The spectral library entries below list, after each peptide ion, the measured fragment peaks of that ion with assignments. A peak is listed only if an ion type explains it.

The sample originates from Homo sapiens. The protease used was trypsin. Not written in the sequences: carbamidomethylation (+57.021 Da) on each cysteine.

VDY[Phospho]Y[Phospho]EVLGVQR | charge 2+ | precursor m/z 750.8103
303.172 (75) (y2)
458.131 (138) (b3)
459.266 (881) (y4)
572.352 (1000) (y5)
643.765 (76) (y9++)
644.261 (77) (y9++ M+1)
644.768 (107) (y9++ M+2)
671.417 (134) (y6)
701.158 (185) (b4)
701.272 (165) (y10++)
701.827 (63) (precursor-H3PO4++)
741.806 (128) (precursor-H2O++)
742.311 (172) (precursor-NH3++)
800.461 (249) (y7)
830.196 (142) (b5)
929.273 (541) (b6)
1042.350 (79) (b7)
1043.496 (129) (y8)
1198.434 (69) (b9)
1286.516 (102) (y9)
Estimated confidence: 99%